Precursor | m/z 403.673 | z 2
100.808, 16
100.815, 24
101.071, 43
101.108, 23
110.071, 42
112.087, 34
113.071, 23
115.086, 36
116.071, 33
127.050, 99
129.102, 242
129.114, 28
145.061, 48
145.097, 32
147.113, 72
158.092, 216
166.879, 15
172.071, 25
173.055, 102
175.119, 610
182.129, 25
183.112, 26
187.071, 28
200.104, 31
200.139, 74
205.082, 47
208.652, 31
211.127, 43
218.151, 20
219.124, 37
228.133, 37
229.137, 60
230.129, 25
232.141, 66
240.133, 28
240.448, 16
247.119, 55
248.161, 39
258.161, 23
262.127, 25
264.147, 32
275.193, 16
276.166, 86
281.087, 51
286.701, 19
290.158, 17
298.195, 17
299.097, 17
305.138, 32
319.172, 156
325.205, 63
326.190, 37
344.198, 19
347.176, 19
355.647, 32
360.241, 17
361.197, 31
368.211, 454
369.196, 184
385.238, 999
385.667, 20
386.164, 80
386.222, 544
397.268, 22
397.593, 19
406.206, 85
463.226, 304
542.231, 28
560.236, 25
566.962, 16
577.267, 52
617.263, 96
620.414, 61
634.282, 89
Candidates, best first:
  GDGNGSSGR (prob. 99%)
Explained intensity: 31%
Bonds covered: 7 of 8
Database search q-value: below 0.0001
Protein match: Uncharacterized protein (Amuc_2112, B2UPP3)
Protein positions: 957-965
Neutral mass: 805.331 Da
Stretches of unproven order: G1-D2
What each peak is: 175.12 (y1) | 463.23 (y5) | 158.09 (y1-NH3) | 319.17 (y3) | 173.06 (b2) | 617.26 (y7-NH3) | 634.28 (y7) | 406.21 (y4) | 232.14 (y2) | 577.27 (y6) | 145.06 (a2) | 112.09 (imm R-NH3) | 129.11 (imm R) | 560.24 (y6-NH3)

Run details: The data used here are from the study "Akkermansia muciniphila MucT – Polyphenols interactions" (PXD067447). The specimen is from Akkermansia muciniphila ATCC BAA-835. The peptides come from proteins digested with trypsin. Run on Orbitrap Exploris 480, fragmented with HCD.